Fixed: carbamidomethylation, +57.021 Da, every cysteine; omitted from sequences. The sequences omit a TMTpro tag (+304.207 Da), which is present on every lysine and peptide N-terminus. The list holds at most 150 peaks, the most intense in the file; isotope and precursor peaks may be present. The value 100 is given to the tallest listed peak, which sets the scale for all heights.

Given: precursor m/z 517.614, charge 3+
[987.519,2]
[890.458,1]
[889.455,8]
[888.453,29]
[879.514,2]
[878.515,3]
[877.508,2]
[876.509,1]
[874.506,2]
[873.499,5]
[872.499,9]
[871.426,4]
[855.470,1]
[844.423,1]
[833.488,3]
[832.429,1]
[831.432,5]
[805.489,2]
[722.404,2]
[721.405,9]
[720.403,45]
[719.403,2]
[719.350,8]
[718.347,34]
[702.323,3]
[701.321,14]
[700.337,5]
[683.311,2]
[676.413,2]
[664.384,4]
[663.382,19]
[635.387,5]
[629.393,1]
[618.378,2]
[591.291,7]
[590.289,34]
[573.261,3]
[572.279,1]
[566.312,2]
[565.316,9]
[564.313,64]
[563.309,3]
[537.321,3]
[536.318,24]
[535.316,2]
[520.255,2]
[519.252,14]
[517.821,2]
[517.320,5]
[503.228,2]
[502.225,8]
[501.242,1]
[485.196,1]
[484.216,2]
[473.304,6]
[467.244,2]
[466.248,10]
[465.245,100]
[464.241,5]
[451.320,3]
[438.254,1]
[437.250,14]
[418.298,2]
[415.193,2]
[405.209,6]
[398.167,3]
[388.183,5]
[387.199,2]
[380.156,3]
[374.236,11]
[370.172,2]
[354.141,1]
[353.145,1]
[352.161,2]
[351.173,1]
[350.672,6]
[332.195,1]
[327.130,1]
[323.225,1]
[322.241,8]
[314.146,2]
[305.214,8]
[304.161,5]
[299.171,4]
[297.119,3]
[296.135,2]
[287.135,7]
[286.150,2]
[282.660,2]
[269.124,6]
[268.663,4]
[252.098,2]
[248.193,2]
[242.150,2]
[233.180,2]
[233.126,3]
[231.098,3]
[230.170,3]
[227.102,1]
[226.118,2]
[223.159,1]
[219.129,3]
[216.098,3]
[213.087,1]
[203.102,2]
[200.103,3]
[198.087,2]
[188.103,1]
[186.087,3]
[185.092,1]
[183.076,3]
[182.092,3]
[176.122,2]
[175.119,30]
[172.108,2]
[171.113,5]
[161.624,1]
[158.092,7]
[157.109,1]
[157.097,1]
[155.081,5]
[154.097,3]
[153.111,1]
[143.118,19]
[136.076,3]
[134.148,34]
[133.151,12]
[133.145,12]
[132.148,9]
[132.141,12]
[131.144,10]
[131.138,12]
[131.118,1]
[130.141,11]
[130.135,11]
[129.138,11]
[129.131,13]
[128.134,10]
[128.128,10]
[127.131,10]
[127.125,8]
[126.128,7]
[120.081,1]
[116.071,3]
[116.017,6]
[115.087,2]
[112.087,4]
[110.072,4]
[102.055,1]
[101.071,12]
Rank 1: CVVGIQANTER (confidence 0.99)
Molecular formula: C58[13C]7H112N18[15N]2O21S | Cleavages seen: 10 of 10 | Taxon: Homo sapiens | Observed mass: 1549.820 Da
Ions assigned: immonium Q (101.071), immonium E (102.055), immonium R-NH3 (112.087), reporter (126.128), reporter (127.125), reporter (127.131), reporter (128.128), reporter (128.134), reporter (129.131), reporter (129.138), reporter (130.135), reporter (130.141), reporter (131.138), reporter (131.144), reporter (132.141), reporter (132.148), reporter (133.145), reporter (133.151), reporter (134.148), int(GI-CO) (143.118), int(VG) (157.097), y1-H2O (157.109), y1-NH3 (158.092), int(GI) (171.113), int(QA-CO) (172.108), y1 (175.119), y1 M+1 (176.122), int(AN) (186.087), int(NT-CO) (188.103), int(NT-H2O) (198.087), int(QA) (200.103), int(TE-CO) (203.102), int(TE-H2O) (213.087), int(NT) (216.098), int(TE) (231.098), int(IQ) (242.150), y2-H2O (286.150), y2-NH3 (287.135), int(GIQ) (299.171), y2 (304.161), intact tag (305.214), int(QAN) (314.146), y6-H2O 2+ (350.672), y6-H2O 2+ M+1 (351.173), y3-H2O (387.199), y3-NH3 (388.183), y3 (405.209), int(QANT) (415.193), a1 (437.250), a1 M+1 (438.254), b1 (465.245), b1 M+1 (466.248), y4-H2O (501.242), y4-NH3 (502.225), y4-NH3 M+1 (503.228), y4 (519.252), y4 M+1 (520.255), a2 (536.318), a2 M+1 (537.321), b2 (564.313), b2 M+1 (565.316), y5-H2O (572.279), y5-NH3 (573.261), y5 (590.289), y5 M+1 (591.291), a3 (635.387), b3 (663.382), b3 M+1 (664.384), y6-H2O (700.337), y6-NH3 (701.321), y6-NH3 M+1 (702.323), y6 (718.347), y6 M+1 (719.350), b4 (720.403), b4 M+1 (721.405), b4 M+2 (722.404), a5 (805.489), y7 (831.432), y7 M+1 (832.429), b5 (833.488), y8-NH3 (871.426), y8 (888.453), y8 M+1 (889.455), y8 M+2 (890.458), y9 (987.519)

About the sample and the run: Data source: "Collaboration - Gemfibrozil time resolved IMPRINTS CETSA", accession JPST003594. Sample species: Homo sapiens. Time-resolved IMPRINTS-CETSA (thermal shift proteomics) study of PC3 prostate cancer cells treated with 1 mM gemfibrozil, to find proteins whose thermal stability changes over time after treatment. DMSO control and four treatment times (30 min, 2 h, 6 h, 12 h) in three biological replicates were TMT16-multiplexed per heating temperature and fractionated before LC-MS. Digestion enzyme: trypsin. MS instrument: Q Exactive | fragmentation: HCD.